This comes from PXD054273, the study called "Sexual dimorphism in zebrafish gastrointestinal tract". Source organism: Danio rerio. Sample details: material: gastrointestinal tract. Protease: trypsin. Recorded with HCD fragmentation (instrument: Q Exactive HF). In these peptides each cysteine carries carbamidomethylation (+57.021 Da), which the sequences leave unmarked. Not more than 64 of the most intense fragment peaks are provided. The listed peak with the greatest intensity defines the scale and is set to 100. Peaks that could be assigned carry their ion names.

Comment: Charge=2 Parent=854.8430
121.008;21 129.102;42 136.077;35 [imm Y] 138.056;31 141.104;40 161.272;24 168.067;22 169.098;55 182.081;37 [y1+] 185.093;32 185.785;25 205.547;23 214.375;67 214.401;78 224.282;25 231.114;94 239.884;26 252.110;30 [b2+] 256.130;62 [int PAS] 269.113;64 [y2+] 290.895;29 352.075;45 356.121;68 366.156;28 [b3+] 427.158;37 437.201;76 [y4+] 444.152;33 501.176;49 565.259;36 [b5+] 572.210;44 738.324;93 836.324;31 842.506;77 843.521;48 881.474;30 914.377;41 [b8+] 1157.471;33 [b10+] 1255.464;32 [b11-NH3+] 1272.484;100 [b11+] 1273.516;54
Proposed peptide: NHNAQGYEDQDPASY
Probability correct: 90%
Also possible: NHNQAGYEDQDPASY, 10%
Modified residues: none | Elemental formula: C71H97N21O29 | Calculated mass: 1707.6761 Da | Mass error: -2.7 ppm | Backbone bonds with an ion: 8 of 14 | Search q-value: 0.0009 | Taxon: Danio rerio | Measured neutral mass: 1707.671 Da